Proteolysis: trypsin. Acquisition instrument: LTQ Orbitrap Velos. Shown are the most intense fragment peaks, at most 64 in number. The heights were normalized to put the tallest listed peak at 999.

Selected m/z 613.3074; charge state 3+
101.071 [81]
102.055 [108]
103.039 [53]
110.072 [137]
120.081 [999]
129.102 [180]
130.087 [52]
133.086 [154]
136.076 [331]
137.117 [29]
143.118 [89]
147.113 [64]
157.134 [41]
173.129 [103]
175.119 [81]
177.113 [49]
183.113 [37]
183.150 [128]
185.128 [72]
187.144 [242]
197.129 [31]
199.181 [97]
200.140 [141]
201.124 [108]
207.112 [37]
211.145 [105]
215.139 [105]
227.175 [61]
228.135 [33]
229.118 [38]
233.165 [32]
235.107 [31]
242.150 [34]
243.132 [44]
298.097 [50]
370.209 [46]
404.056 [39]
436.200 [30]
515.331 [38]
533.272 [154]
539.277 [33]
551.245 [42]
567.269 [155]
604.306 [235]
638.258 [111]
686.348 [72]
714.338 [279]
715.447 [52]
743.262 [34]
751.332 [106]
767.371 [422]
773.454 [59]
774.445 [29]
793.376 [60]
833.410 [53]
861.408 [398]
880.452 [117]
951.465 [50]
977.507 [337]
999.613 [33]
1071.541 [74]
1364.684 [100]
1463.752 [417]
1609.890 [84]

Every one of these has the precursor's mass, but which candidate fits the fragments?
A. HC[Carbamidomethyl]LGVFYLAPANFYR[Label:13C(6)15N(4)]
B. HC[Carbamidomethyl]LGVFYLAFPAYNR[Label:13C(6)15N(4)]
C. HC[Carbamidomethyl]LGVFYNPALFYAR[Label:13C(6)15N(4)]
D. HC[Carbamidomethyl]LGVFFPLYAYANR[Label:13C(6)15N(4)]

(D)
Matched ions (b and y): 4 for A, 5 for B, 4 for C and 12 for D.

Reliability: very high
Assignments: 185.128 (y1+ +R[Label:13C(6)15N(4)]), 370.209 (y3+ +AN), 533.272 (y4+ +Y), 604.306 (y5+ +A), 767.371 (y6+ +Y), 880.452 (y7+ +L), 977.507 (y8+ +P), 298.097 (b2+ +HC[Carbamidomethyl]), 567.269 (b5+ +LGV), 714.338 (b6+ +F), 861.408 (b7+ +F), 1071.541 (b9+ +PL), 539.277 (a5+), 686.348 (a6+), 833.410 (a7+), 183.150 (internal-PL-CO), 207.112 (internal-YA-CO), 211.145 (internal-PL), 235.107 (internal-YA), 110.072 (Imm-H), 120.081 (Imm-F), 136.076 (Imm-Y)